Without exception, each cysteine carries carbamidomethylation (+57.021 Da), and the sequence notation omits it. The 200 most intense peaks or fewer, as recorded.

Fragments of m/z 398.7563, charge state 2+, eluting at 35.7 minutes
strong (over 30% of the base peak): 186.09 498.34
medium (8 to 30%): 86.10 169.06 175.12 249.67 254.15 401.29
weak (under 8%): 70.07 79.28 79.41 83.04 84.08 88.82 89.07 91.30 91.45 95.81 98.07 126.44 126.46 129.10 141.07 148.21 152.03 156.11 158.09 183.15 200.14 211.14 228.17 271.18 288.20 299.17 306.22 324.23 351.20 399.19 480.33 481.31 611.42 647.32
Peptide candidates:
1) ANIPIIR - 95%
2) ANLPLIR - 5%
Mass alone cannot separate the I and L versions.
Chemical formula: C36H65N11O9 | Precursor error: +1.7 ppm | Share of listed intensity explained: 92% | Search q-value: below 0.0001
Identified fragments (top candidate): 175.12 -> y1, 288.20 -> y2, 401.29 -> y3, 498.34 -> y4, 249.67 -> y4++, 611.42 -> y5, 306.22 -> y5++, 186.09 -> b2, 299.17 -> b3, 480.33 -> y4-H2O, 481.31 -> y4-NH3, 169.06 -> b2-NH3, 158.09 -> a2, 271.18 -> a3, 183.15 -> int. IP-CO, 211.14 -> int. IP, 324.23 -> int. IPI, 70.07 -> immonium P, 86.10 -> immonium L/I

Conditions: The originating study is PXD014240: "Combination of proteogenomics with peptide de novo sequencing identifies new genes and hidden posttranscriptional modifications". Sample origin: Sordaria macrospora. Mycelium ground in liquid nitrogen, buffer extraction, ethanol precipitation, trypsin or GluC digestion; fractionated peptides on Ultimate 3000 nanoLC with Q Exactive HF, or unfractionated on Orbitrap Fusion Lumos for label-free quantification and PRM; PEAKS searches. The sample: strain: R19027 (wild type); genotype: wild type; genome: PRJNA391581; material: mycelium; time: 7 days; medium: BMM liquid medium; method: trypsin digestion, pH 8. Digestion: trypsin.